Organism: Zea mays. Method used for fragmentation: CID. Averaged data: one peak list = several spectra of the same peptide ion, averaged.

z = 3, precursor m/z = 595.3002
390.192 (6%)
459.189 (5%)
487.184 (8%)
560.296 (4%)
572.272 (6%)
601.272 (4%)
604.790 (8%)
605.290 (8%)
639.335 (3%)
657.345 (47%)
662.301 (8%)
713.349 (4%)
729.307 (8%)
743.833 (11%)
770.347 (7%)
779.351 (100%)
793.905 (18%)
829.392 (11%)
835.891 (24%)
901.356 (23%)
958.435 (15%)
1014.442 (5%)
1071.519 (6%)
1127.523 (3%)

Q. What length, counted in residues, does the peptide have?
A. 17 residues long.

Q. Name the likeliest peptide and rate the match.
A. LIAYDHLEGDPGLEGGK
Estimated confidence: 99%

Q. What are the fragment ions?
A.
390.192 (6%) y4
459.189 (5%) unassigned
487.184 (8%) int(AYDH)
560.296 (4%) y6
572.272 (6%) unassigned
601.272 (4%) unassigned
604.790 (8%) y12^2+
605.290 (8%) y12^2+ 13C
639.335 (3%) y7-H2O
657.345 (47%) y7
662.301 (8%) y13^2+
713.349 (4%) b6
729.307 (8%) unassigned
743.833 (11%) y14^2+
770.347 (7%) y15-H2O^2+
779.351 (100%) y15^2+
793.905 (18%) unassigned
829.392 (11%) y9
835.891 (24%) y16^2+
901.356 (23%) unassigned
958.435 (15%) y10
1014.442 (5%) unassigned
1071.519 (6%) y11
1127.523 (3%) b10

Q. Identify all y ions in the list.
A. y4, y6, y7, y9, y10, y11, y12, y13, y14, y15 and y16.

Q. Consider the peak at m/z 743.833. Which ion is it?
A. The signal at m/z 743.833 corresponds to y14^2+, namely the last 14 residues (YDHLEGDPGLEGGK), charge 2+.

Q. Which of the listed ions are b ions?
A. b6 and b10.